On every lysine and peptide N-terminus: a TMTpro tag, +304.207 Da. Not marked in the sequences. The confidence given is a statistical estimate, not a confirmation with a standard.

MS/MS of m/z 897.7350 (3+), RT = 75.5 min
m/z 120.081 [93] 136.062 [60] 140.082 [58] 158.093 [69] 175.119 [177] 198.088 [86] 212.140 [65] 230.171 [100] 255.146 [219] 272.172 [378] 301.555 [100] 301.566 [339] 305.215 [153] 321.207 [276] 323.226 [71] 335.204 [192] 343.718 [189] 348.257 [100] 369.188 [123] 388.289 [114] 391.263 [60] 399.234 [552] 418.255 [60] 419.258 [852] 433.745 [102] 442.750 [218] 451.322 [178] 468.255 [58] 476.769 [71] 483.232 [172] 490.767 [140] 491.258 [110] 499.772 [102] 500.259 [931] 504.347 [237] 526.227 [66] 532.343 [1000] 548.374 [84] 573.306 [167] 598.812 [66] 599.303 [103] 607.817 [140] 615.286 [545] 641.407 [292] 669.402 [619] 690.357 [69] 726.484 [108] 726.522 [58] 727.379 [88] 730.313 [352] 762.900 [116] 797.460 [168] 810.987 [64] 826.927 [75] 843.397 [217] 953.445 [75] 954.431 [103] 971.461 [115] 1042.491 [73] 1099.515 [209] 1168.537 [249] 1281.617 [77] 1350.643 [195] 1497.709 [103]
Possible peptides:
1) NLHQSNFS(ph)LS(ph)GAQIDDNNPR, 95%
2) NLHQS(ph)NFSLS(ph)GAQIDDNNPR, 5%
Modified residues: phosphorylation on S8 and phosphorylation on S10 | Elemental formula: C100[13C]7H170N32[15N]2O43P2 | Mass error: +0.7 ppm | From protein: Dihydropyrimidinase-related protein 1 (Crmp1, P97427) | Observed mass: 2690.183 Da | Order taken from the database: S8-S10
Fragment assignments, assuming the first:
m/z 120.081 [93][imm(F)] 136.062 [60][?] 140.082 [58][?] 158.093 [69][y1-NH3] 175.119 [177][y1] 198.088 [86][?] 212.140 [65][?] 230.171 [100][?] 255.146 [219][y2-NH3] 272.172 [378][y2] 301.555 [100][?] 301.566 [339][?] 305.215 [153][intact tag] 321.207 [276][?] 323.226 [71][?] 335.204 [192][b3^2] 343.718 [189][?] 348.257 [100][?] 369.188 [123][y3-NH3] 388.289 [114][?] 391.263 [60][a1] 399.234 [552][b4^2] 418.255 [60][?] 419.258 [852][b1] 433.745 [102][b5-H2O^2] 442.750 [218][b5^2] 451.322 [178][?] 468.255 [58][?] 476.769 [71][?] 483.232 [172][y4-NH3] 490.767 [140][b6-H2O^2] 491.258 [110][b6-NH3^2] 499.772 [102][b6^2] 500.259 [931][y4] 504.347 [237][a2] 526.227 [66][?] 532.343 [1000][b2] 548.374 [84][?] 573.306 [167][b7^2] 598.812 [66][?] 599.303 [103][?] 607.817 [140][b8-H3PO4^2] 615.286 [545][y5] 641.407 [292][a3] 669.402 [619][b3] 690.357 [69][?] 726.484 [108][?] 726.522 [58][?] 727.379 [88][?] 730.313 [352][y6] 762.900 [116][?] 797.460 [168][b4] 810.987 [64][?] 826.927 [75][?] 843.397 [217][y7] 953.445 [75][y8-H2O] 954.431 [103][y8-NH3] 971.461 [115][y8] 1042.491 [73][y9] 1099.515 [209][y10] 1168.537 [249][y11-H3PO4] 1281.617 [77][y12-H3PO4] 1350.643 [195][?] 1497.709 [103][?]

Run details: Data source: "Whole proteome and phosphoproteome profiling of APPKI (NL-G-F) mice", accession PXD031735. The sample derives from Mus musculus. Experimental condition: material: brain. Enzyme used for proteolysis: trypsin. Tandem mass spectra were obtained on Q Exactive HF by means of HCD fragmentation.